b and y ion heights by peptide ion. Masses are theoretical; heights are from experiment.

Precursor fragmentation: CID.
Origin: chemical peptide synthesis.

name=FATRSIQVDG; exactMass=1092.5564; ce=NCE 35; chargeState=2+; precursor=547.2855
Peak;m/z;Rel. Int.;Annotation
1;191.066;10.0;y2
2;219.113;4.0;b2
3;290.135;11.0;y3
4;402.722;18.0;b7++
5;418.193;9.0;y4
6;438.233;17.0;y8++
7;452.256;38.0;b8++
8;473.751;4.0;y9++
9;476.262;4.0;b4
10;509.769;100.0;b9++
11;531.277;2.0;y5
12;563.294;2.0;b5
13;618.309;2.0;y6
14;676.378;21.0;b6
15;774.410;1.0;y7
16;804.436;41.0;b7
17;875.458;7.0;y8
18;903.505;33.0;b8
19;946.495;2.0;y9

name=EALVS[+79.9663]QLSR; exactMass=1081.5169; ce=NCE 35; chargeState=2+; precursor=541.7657
Peak;m/z;Rel. Int.;Annotation
1;175.119;16.0;y1
2;201.087;11.0;b2
3;252.150;2.0;y4++
4;262.151;41.0;y2
5;314.171;12.0;b3
6;335.650;3.0;y5++
7;375.235;25.0;y3
8;385.184;28.0;y6++
9;413.239;20.0;b4
10;441.726;30.0;y7++
11;477.244;14.0;y8++
12;503.294;16.0;y4
13;670.292;100.0;y5
14;708.296;8.0;b6
15;769.360;28.0;y6
16;821.380;6.0;b7
17;882.444;8.0;y7
18;908.412;3.0;b8
19;953.482;4.0;y8

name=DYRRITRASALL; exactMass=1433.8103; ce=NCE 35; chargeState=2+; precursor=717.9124
Peak;m/z;Rel. Int.;Annotation
1;403.255;2.6;y4
2;435.199;2.6;b3
3;481.270;3.9;b7++
4;500.817;5.2;y9++
5;516.789;7.8;b8++
6;560.305;3.9;b9++
7;578.867;6.5;y10++
8;591.300;2.6;b4
9;595.823;3.9;b10++
10;630.393;11.7;y6
11;652.365;58.4;b11++
12;660.399;100.0;y11++
13;704.384;1.3;b5
14;731.441;2.6;y7
15;844.525;5.2;y8
16;1000.626;9.1;y9

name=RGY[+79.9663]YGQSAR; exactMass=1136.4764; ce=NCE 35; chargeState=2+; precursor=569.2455
Peak;m/z;Rel. Int.;Annotation
1;175.119;41.0;y1
2;214.130;14.0;b2
3;231.127;1.0;y4++
4;246.156;20.0;y2
5;333.188;56.0;y3
6;339.126;8.0;b5++
7;341.169;19.0;y6++
8;403.155;7.0;b6++
9;446.671;16.0;b7++
10;457.160;19.0;b3
11;461.247;22.0;y4
12;462.684;5.0;y7++
13;482.190;6.0;b8++
14;491.195;14.0;y8++
15;518.268;30.0;y5
16;620.223;25.0;b4
17;677.244;44.0;b5
18;681.331;24.0;y6
19;805.303;100.0;b6
20;892.335;15.0;b7
21;924.361;11.0;y7
22;963.372;33.0;b8
23;981.383;71.0;y8

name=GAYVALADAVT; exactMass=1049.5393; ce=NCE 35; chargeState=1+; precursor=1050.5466
Peak;m/z;Rel. Int.;Annotation
1;575.319;1.0;b6
2;646.356;3.0;b7
3;761.383;5.0;b8
4;832.420;24.0;b9
5;931.488;100.0;b10